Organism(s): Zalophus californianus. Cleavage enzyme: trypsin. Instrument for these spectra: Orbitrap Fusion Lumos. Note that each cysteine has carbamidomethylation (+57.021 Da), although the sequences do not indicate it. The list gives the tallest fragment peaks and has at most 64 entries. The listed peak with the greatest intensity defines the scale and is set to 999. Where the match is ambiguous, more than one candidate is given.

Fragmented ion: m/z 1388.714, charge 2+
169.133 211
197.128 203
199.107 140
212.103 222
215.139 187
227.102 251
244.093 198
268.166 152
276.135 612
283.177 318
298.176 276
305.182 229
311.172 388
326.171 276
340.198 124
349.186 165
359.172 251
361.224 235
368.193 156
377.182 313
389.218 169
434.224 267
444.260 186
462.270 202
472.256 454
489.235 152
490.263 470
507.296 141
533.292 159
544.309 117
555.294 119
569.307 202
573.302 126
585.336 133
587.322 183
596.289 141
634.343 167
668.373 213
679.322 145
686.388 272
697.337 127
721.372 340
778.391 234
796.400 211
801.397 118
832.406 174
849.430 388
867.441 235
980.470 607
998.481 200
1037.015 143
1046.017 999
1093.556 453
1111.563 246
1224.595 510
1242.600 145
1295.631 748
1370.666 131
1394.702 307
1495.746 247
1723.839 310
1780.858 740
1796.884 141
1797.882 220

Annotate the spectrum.
y3 305.182
y4 434.224
y5 533.292
y6 634.343
y7 721.372
y8 849.430
y9 980.470
y10 1093.556
y11 1224.595
y12 1295.631
y13 1394.702
y14 1495.746
y16 1723.839
y17 1780.858
y21(2+) 1046.017
b3 276.135
b4 389.218
b5 490.263
b6 587.322
b7 686.388
y8-NH3 832.406
y21-H2O(2+) 1037.015
b5-H2O 472.256
b6-H2O 569.307
b7-H2O 668.373
a4 361.224
a5 462.270
internal-PV-CO 169.133
internal-PV 197.128
internal-TP 199.107
internal-PGG 212.103
internal-IT 215.139
internal-TPV 298.176
internal-VPGG 311.172
internal-PGGVG 368.193
internal-PVPGGV 507.296

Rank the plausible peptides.
AGFITPVPGGVGPMTVAMLMQSTVESAK
How sure: 0.99

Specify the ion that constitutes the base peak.
The annotation at m/z 1046.017 is y21(2+), which stands for the last 21 residues (PGGVGPMTVAMLMQSTVESAK), charge 2+.

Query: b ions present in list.
b3, b4, b5, b6 and b7.

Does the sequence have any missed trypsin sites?
Zero.

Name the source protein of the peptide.
C-1-tetrahydrofolate synthase, cytoplasmic (MTHFD1, A0A6J2B377), residues 265 to 292.